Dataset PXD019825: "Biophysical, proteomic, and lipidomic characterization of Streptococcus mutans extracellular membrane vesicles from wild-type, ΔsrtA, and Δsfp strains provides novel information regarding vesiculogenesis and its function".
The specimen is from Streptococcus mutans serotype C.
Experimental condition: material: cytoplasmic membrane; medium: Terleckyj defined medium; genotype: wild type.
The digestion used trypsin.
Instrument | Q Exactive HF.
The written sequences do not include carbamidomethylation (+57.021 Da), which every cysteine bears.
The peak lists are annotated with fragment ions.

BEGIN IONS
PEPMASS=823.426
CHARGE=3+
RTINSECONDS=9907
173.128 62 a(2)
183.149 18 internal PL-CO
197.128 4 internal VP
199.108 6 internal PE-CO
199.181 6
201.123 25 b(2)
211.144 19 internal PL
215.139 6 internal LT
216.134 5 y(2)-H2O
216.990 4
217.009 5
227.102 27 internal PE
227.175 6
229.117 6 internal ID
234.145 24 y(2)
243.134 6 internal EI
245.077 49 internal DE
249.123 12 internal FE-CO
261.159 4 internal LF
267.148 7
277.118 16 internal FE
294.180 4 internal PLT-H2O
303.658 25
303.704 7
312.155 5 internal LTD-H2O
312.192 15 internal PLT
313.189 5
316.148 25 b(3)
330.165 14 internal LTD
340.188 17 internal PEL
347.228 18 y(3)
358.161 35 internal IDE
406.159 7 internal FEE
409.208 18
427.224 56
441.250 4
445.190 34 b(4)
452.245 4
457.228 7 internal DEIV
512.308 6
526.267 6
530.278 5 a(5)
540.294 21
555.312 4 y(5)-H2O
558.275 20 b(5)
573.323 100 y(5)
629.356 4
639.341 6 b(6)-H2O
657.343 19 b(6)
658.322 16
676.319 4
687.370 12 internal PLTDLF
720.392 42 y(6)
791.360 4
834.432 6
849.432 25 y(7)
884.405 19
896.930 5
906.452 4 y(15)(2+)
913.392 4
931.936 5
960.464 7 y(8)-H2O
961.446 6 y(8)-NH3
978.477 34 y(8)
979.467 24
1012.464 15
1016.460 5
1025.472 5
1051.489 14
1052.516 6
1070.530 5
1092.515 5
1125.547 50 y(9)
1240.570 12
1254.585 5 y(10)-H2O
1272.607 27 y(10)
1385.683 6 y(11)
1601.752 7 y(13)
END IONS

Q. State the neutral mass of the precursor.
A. 2467.256 Da. Working: subtract the proton mass 1.00728 from the m/z, then multiply by 3.

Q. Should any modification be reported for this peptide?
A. Modifications to report: none.

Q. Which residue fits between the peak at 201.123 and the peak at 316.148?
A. The step is 115.025; aspartate (D) has residue mass 115.027 and matches it.

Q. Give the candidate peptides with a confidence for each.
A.
  SIDEIVPLTDLFFEEFPELSK | high

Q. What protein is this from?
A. Glutamate--tRNA ligase (gltX, A0AAX1K1D0), residues 371 to 391.

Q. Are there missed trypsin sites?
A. No missed cleavages.

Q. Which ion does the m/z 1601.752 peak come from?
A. It is y(13) at m/z 1601.752: the last 13 residues (TDLFFEEFPELSK), charge 1+.